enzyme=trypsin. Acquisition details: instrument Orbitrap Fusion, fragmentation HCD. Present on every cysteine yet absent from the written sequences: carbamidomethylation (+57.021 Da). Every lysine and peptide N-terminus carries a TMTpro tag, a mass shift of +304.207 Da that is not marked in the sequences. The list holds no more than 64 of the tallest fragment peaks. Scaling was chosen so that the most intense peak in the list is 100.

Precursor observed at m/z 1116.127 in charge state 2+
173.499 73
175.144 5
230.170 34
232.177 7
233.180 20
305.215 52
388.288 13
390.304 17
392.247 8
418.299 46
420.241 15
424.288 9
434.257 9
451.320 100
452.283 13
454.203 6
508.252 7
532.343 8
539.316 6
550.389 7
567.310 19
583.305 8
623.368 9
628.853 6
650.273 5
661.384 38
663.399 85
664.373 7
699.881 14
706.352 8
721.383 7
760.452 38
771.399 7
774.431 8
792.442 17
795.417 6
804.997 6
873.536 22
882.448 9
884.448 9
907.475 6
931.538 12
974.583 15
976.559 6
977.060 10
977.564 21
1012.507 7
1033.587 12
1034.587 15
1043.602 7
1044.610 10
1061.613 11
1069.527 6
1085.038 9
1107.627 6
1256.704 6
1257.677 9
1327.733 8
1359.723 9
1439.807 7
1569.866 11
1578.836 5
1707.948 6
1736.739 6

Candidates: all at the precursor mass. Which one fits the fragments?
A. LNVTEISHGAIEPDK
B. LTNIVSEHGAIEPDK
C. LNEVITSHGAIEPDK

The answer is LNEVITSHGAIEPDK, option C. Count of matched b and y ions: 12 for A, 9 for B and 14 for C.

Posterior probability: 99%
Peak labels:
305.215 intact tag
390.304 a1
418.299 b1
451.320 y1
532.343 b2
661.384 b3
663.399 y3
760.452 b4
774.431 y4-H2O
792.442 y4
873.536 b5
974.583 b6
976.559 y6
1033.587 y7
1034.587 y7 isotope
1043.602 b7-H2O
1061.613 b7
1257.677 y9
1439.807 b11